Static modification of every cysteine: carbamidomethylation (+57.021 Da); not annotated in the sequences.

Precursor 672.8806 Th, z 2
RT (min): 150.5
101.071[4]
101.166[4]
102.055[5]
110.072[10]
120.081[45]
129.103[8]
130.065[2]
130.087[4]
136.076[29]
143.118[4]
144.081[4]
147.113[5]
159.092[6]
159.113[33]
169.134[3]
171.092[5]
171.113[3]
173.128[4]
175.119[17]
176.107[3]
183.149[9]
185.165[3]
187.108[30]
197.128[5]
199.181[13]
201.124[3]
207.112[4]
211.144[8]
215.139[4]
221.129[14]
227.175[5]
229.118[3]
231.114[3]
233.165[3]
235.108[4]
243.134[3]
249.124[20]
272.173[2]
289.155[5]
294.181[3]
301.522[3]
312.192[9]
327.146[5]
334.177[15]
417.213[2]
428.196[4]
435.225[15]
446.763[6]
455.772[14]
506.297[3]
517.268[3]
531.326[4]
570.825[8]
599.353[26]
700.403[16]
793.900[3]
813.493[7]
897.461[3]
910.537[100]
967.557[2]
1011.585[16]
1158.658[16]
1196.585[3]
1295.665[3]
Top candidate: SVFTPLTPVIDR
Chance of being right: 0.99
Close rivals: n/a
Mods: none
Molecular formula: C62H101N15O18
Matched intensity: 72%
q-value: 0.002
From protein: 1,4-alpha-glucan branching enzyme (GBE1, A0A8V0XZG0)
Precursor neutral mass: 1343.747 Da
Specificity: one end was not made by the enzyme
Order not shown by the fragments: S1-V2, P8-D11
Fragment ions:
  175.12 y1+
  599.35 y5+
  700.40 y6+
  813.49 y7+
  910.54 y8+
  455.77 y8++
  1011.59 y9+
  506.30 y9++
  1158.66 y10+
  187.11 b2+
  334.18 b3+
  435.23 b4+
  446.76 y8-H2O++
  570.83 y10-H2O++
  417.21 b4-H2O+
  159.11 a2+
  169.13 int PV-CO
  183.15 int PL-CO
  197.13 int PV
  201.12 int ID-CO
  211.14 int PL
  215.14 int LT
  221.13 int FT-CO
  229.12 int ID
  231.11 int FT-H2O
  249.12 int FT
  294.18 int TPL-H2O
  312.19 int TPL
  120.08 imm(F)

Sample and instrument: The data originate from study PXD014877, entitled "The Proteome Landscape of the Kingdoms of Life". Conditions of this sample: organism: Gallus gallus; fraction: high-pH fraction 7. Digested with trypsin. Precursors were fragmented using HCD; instrument: Q Exactive.